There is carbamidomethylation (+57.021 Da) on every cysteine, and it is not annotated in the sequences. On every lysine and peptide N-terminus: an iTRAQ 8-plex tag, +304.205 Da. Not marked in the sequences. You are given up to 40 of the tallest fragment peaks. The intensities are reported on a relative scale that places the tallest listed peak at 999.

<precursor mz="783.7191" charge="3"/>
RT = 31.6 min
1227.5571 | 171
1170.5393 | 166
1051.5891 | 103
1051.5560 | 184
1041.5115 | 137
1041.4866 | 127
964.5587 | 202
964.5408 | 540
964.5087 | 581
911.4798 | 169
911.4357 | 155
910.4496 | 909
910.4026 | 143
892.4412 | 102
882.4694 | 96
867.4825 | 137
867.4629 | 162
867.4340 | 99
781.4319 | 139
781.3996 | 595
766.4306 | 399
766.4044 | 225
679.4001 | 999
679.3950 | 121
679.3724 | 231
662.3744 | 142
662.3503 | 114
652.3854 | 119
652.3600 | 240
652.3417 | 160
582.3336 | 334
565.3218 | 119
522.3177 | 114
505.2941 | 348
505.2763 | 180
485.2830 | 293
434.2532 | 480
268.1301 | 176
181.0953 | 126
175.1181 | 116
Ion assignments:
| m/z | ion |
|---|---|
| 175.12 | y_1 +R |
| 485.28 | y_5 |
| 582.33 | y_6 +P |
| 679.40 | y_7 +P |
| 766.43 | y_8 +S |
| 867.46 | y_9 +T |
| 964.51 | y_10 +P |
| 1051.56 | y_11 +S |
| 434.25 | b_1 +E |
| 505.29 | b_2 +A |
| 652.36 | b_3 +F |
| 781.40 | b_4 +E |
| 910.45 | b_5 +E |
| 1041.49 | b_6 +M |
| 1170.54 | b_7 +E |
| 1227.56 | b_8 +G |
| 662.35 | y_7-NH3 |
| 892.44 | b_5-H2O |
| 505.28 | int. PPPGGV |
Candidate: EAFEEMEGASPTSPPPGGVR (confidence 0.99)
Formula: C94[13C]7H157N26[15N]O35S
Explained intensity: 56%
Bonds covered: 16 of 19

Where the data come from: Sampled organism(s): Felis catus. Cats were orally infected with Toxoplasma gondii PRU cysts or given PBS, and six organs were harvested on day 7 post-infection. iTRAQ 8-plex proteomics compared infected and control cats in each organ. Recorded for this sample: time: 7 days post-infection. The digesting enzyme was trypsin. Run on TripleTOF 5600.